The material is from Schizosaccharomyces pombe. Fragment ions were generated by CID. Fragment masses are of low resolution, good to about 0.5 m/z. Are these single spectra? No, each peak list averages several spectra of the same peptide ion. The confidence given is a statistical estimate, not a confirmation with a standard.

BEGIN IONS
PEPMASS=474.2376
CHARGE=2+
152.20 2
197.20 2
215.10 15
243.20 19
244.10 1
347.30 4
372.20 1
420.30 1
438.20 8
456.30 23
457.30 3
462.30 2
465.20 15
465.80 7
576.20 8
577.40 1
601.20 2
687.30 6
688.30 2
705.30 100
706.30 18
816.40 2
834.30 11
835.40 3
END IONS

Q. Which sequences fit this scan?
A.
1. LEENDSLK (prob. 99%)

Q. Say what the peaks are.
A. 347.30 = y3, 576.20 = y5, 705.30 = y6, 834.30 = y7, 243.20 = b2, 372.20 = b3, 601.20 = b5, 687.30 = y6-H2O, 816.40 = y7-H2O, 215.10 = a2, 465.20 = parent-H2O++, 706.30 = y6 13C, 835.40 = y7 13C

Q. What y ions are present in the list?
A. y3, y5, y6 and y7.

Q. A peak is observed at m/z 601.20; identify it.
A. Peak m/z 601.20 -> b5: the first 5 residues (LEEND), charge 1+.

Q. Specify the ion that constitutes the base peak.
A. The ion y6 accounts for m/z 705.30: the last 6 residues (ENDSLK), charge 1+.